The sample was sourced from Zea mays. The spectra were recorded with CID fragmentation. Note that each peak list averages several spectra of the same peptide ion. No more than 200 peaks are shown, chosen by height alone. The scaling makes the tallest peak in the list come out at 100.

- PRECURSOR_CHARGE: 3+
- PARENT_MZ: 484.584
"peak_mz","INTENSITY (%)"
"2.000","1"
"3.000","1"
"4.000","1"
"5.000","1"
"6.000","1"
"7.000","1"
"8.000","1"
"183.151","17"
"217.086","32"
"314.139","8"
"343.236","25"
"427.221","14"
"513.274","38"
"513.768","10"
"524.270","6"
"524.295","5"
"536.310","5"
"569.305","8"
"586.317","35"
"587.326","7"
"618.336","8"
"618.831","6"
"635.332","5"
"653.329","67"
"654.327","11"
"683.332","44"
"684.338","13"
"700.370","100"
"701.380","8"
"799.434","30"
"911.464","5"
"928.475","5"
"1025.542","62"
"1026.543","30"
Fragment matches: 343.236 (y3); 586.317 (y5); 700.370 (y6); 799.434 (y7); 928.475 (y8); 1025.542 (y9); 513.274 (y9(2+)); 618.336 (y11(2+)); 217.086 (b2); 314.139 (b3); 427.221 (b4); 524.270 (b5); 653.329 (b6); 569.305 (y5-NH3); 683.332 (y6-NH3); 911.464 (y8-NH3); 635.332 (b6-H2O); 536.310 (internal-PIPEV); 513.768 (y9(2+) M+1); 587.326 (y5 M+1); 618.831 (y11(2+) M+1); 654.327 (b6 M+1); 684.338 (y6-NH3 M+1); 701.380 (y6 M+1); 1026.543 (y9 M+1)
Proposed peptide: SEPIPEVNNEPVK [firm, 99%]
Modified residues: none; Formula: C63H102N16O23; Calculated monoisotopic mass: 1450.7304 Da; Intensity explained: 96%; Organism: Zea mays; Order taken from the database: S1-E2, N9-E10, P11-K13